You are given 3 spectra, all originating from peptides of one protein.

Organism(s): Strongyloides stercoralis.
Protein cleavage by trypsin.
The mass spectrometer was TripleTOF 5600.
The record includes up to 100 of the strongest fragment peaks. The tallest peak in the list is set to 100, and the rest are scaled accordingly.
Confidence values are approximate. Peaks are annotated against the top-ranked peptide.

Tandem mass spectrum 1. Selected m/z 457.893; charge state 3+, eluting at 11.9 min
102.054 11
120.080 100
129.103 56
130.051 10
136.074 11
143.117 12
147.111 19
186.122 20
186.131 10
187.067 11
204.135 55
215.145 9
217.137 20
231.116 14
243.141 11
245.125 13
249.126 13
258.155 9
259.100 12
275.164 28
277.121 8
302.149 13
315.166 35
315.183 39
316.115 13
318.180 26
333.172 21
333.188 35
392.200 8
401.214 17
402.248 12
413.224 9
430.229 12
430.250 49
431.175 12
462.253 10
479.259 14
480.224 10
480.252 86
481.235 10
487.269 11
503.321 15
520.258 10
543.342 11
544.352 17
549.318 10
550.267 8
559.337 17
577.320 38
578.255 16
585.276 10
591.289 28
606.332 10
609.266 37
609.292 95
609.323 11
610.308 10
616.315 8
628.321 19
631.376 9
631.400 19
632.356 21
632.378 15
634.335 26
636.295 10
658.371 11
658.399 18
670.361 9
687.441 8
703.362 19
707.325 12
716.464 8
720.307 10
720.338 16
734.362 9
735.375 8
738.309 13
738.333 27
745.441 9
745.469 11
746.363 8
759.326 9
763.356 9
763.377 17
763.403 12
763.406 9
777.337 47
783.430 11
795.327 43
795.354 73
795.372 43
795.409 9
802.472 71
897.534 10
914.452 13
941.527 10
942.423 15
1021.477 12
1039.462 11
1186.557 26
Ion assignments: 147.111: y1; 204.135: y2; 333.172: y3; 480.252: y4; 609.292: y5; 738.333: y6; 795.354: y7; 942.423: y8; 1039.462: y9; 1186.557: y10; 186.122: b2; 333.188: b3; 430.250: b4; 577.320: b5; 634.335: b6; 763.377: b7; 520.258: b9^2; 129.103: y1-H2O; 315.166: y3-H2O; 591.289: y5-H2O; 720.307: y6-H2O; 777.337: y7-H2O; 315.183: b3-H2O; 413.224: b4-NH3; 616.315: b6-H2O; 746.363: b7-NH3; 1021.477: b9-H2O; 402.248: a4; 549.318: a5; 249.126: int. EF-CO; 277.121: int. EF; 302.149: int. PFG; 316.115: int. GEE; 392.200: int. FPF; 102.054: imm(E); 120.080: imm(F)
Potential peptides: {"GKFPFGEEFEGK": "very strong"}

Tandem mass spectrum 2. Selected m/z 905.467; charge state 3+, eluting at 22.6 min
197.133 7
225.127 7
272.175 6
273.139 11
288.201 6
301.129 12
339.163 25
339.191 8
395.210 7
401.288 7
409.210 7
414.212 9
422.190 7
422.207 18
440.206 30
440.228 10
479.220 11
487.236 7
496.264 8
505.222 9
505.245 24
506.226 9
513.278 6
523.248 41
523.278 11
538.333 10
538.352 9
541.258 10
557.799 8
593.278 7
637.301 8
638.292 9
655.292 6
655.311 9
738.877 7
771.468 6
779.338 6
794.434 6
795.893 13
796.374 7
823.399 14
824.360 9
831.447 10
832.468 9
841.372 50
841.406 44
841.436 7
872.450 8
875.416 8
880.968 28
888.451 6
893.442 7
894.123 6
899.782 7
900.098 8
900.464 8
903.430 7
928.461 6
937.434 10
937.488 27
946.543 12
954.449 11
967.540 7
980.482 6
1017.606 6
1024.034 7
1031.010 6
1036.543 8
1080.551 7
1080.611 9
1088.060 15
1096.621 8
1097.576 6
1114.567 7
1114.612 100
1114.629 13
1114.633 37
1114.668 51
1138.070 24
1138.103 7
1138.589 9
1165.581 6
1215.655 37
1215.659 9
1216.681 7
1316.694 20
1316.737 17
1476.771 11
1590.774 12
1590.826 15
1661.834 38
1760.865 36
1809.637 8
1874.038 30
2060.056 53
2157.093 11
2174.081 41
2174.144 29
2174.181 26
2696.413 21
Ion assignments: 288.201: y2; 401.288: y3; 538.352: y4; 832.468: y6; 946.543: y7; 1114.612: y9; 1215.659: y10; 1316.694: y11; 1476.771: y12; 738.877: y12^2; 1590.774: y13; 795.893: y13^2; 1661.834: y14; 1760.865: y15; 937.488: y16^2; 2060.056: y17; 2174.081: y18; 1138.070: y19^2; 225.127: b2; 339.163: b3; 440.206: b4; 541.258: b5; 655.311: b6; 841.372: b7; 954.449: b8; 1097.576: y9-NH3; 872.450: y15-NH3^2; 2157.093: y18-NH3; 422.207: b4-H2O; 523.248: b5-H2O; 637.301: b6-H2O; 824.360: b7-NH3; 937.434: b8-NH3; 899.782: precursor-NH3^3; 301.129: int. NW; 414.212: int. NWI; 513.278: int. NWIV
Potential peptides: {"(pyro)-QLNTTNWIVANC(cam)TTPANFFHLLR": "very strong"}

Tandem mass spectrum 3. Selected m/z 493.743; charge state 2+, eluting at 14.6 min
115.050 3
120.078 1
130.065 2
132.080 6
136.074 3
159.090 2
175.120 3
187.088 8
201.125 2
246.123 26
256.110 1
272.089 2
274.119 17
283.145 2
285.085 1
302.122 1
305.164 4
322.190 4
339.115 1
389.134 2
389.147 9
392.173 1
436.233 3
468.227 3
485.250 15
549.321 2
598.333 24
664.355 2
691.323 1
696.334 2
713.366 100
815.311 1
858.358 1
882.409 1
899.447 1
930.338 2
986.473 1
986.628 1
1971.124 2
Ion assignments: 175.120: y1; 322.190: y2; 485.250: y3; 598.333: y4; 713.366: y5; 899.447: y6; 274.119: b2; 389.147: b3; 305.164: y2-NH3; 468.227: y3-NH3; 696.334: y5-NH3; 882.409: y6-NH3; 256.110: b2-H2O; 246.123: a2; 986.473: precursor; 120.078: imm(F); 136.074: imm(Y); 159.090: imm(W)
Potential peptides: {"SWDIYFR": "very strong"}

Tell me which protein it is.
2-oxoglutarate dehydrogenase, mitochondrial (A0A0K0E926).

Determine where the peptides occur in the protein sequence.
SWDIYFR (80-86), GKFPFGEEFEGK (805-816), QLNTTNWIVANCTTPANFFHLLR (817-839).

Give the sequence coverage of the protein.
Coverage by residue: 42 of 1019 (4%).